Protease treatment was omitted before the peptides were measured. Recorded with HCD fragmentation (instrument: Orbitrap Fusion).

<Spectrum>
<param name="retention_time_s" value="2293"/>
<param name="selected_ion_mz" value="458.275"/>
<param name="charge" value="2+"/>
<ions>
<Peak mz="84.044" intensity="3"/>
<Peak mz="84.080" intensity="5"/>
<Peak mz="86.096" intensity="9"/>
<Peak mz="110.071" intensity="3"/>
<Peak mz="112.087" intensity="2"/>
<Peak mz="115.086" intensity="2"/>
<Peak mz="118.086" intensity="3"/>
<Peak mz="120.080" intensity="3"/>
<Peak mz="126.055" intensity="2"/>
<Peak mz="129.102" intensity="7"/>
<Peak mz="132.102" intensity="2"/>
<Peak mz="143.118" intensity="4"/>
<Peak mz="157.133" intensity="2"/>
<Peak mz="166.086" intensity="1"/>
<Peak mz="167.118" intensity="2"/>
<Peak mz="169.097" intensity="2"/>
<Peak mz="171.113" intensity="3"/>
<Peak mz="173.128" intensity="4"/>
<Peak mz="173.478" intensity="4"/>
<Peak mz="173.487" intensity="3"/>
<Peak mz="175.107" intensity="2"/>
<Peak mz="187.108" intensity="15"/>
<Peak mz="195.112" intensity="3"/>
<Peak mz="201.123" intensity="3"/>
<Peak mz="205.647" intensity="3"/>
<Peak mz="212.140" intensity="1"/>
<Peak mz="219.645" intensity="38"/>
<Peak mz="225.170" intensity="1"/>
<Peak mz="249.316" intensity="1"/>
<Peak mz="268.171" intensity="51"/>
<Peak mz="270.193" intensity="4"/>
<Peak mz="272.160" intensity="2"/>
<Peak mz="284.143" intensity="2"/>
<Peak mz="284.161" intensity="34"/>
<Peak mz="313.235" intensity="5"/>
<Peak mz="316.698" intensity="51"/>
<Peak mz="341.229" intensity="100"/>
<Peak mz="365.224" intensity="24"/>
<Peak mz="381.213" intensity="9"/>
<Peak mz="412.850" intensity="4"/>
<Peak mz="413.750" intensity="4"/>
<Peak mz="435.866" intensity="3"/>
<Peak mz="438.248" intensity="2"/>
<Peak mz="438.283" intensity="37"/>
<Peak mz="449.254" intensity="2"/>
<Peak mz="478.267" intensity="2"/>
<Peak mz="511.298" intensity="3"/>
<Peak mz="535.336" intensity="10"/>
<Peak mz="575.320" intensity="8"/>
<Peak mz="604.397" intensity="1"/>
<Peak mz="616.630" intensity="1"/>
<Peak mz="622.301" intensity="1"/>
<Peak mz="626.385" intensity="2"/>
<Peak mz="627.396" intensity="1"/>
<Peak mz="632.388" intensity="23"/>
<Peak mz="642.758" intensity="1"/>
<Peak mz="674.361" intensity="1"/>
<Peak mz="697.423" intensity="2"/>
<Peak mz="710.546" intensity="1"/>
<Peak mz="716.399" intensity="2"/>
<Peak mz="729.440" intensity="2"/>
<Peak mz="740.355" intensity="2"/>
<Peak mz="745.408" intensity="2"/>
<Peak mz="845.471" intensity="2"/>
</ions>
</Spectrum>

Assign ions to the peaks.
- y2 +PA, 187.108
- y3 +P, 284.161
- y4 +P, 381.213
- y5 +P, 478.267
- y6 +P, 575.320
- b2 +RL, 270.193
- b3 +A, 341.229
- b4 +P, 438.283
- b4++, 219.645
- b5 +P, 535.336
- b5++, 268.171
- b6 +P, 632.388
- b6++, 316.698
- b7 +P, 729.440
- b7++, 365.224
- b8++ +P, 413.750
- y2-H2O, 169.097
- a3, 313.235
- a6, 604.397
- PP-CO internal, 167.118
- PP internal, 195.112
- imm(L/I), 86.096
- imm(R-NH3), 112.087

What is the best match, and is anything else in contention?
1. RLAPPPPPA, very high

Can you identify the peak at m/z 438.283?
Peak m/z 438.283 -> b4: the first 4 residues (RLAP), charge 1+.

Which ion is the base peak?
The ion b3 gives the peak at m/z 341.229; it corresponds to the first 3 residues (RLA), charge 1+.

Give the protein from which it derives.
Probable fibrosin-1 (FBRS, Q9HAH7), residues 408 to 416.

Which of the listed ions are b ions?
b2, b3, b4, b5, b6, b7 and b8.